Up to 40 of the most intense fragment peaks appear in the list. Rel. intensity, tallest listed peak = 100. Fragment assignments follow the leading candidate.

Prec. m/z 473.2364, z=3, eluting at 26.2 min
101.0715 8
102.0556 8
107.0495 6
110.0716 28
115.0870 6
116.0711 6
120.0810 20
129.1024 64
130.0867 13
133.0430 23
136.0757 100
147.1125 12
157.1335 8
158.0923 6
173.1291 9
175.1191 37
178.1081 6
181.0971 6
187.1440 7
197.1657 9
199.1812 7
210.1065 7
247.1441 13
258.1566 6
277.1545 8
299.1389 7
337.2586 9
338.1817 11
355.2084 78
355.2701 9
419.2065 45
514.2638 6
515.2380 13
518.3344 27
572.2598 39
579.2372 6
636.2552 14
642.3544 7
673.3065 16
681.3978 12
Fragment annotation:
- 133.0430: Imm-C(cam)
- 136.0757: Imm-Y
- 158.0923: y1-17
- 175.1191: y1
- 178.1081: y3-64^2
- 210.1065: y3^2
- 258.1566: y2-64
- 337.2586: b3-18
- 355.2084: y3-64
- 355.2701: b3
- 419.2065: y3
- 515.2380: y4-64
- 518.3344: b4
- 572.2598: y5-64
- 579.2372: y4
- 636.2552: y5
- 673.3065: y6-64
- 681.3978: b5
Best match: KLIYYTGC[Carbamidomethyl]PM[Oxidation]R
Assignment confidence: near certain
Error: -1.4 ppm
Backbone bonds with an ion: 7 of 10
Protein: FERM domain-containing protein 6 (FRMD6, Q96NE9)
Position in protein: 299-309
Neutral mass: 1416.687 Da
Stretches of unproven order: K1-I3, P9-M10

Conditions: The sample was taken from Homo sapiens. Recorded for this sample: material: primary fibroblasts; treatment: untreated control; extract: cytoplasmic fraction; method: LC-MS/MS data-dependent, Q Exactive, label-free. Proteins were subjected to digestion with trypsin. Fragmentation type: HCD.